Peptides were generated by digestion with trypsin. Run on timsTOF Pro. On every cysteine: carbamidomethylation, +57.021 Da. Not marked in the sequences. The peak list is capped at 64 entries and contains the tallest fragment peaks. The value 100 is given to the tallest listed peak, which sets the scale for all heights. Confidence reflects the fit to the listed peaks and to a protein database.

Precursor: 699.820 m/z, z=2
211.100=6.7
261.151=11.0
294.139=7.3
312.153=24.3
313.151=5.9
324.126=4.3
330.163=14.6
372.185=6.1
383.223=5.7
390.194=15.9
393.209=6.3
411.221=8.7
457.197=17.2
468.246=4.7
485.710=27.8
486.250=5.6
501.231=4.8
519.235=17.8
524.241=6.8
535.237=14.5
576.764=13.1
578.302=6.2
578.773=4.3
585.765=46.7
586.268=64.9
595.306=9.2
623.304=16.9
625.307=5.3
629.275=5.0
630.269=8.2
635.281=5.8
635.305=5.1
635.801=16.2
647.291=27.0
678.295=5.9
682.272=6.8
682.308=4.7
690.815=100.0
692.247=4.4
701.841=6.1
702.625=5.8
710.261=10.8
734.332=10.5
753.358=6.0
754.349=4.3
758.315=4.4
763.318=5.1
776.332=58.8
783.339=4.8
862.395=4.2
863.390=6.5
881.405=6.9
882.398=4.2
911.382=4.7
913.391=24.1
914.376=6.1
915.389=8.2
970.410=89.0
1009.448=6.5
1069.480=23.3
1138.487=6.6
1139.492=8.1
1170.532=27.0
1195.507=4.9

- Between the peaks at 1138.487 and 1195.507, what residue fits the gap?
  The spacing comes out at 57.020. That corresponds to glycine (G), residue mass 57.021.

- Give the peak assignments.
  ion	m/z
y3	261.151
b3-H2O	312.153
internal GHE	324.126
b3	330.163
y4-H2O	372.185
y4	390.194
b4-H2O	411.221
y8^2	457.197
y9^2	485.710
b5	486.250
y5	519.235
y10^2	535.237
y11-H2O^2	576.764
y11^2	585.765
y11^2 isotope	586.268
b6	623.304
y6-H2O	629.275
y6-NH3	630.269
y12^2	635.305
y6	647.291
p-H2O^2	690.815
b7-H2O	734.332
y7-H2O	758.315
y7	776.332
b8-H2O	862.395
y8	913.391
y9	970.410
b9	1009.448
y10	1069.480
b10	1138.487
b10 isotope	1139.492
y11	1170.532
b11	1195.507

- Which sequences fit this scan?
  EVTVGHEQEEGGK, very high, 99%

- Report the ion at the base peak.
  The identity of the m/z 690.815 peak is p-H2O^2: the whole peptide after loss of water.

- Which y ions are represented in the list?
  y3, y4, y5, y6, y7, y8, y9, y10, y11 and y12.

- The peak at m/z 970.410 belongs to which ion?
  m/z 970.410 is identified as y9, representing the last 9 residues (GHEQEEGGK), charge 1+.

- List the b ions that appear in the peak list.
  b3, b5, b6, b9, b10 and b11.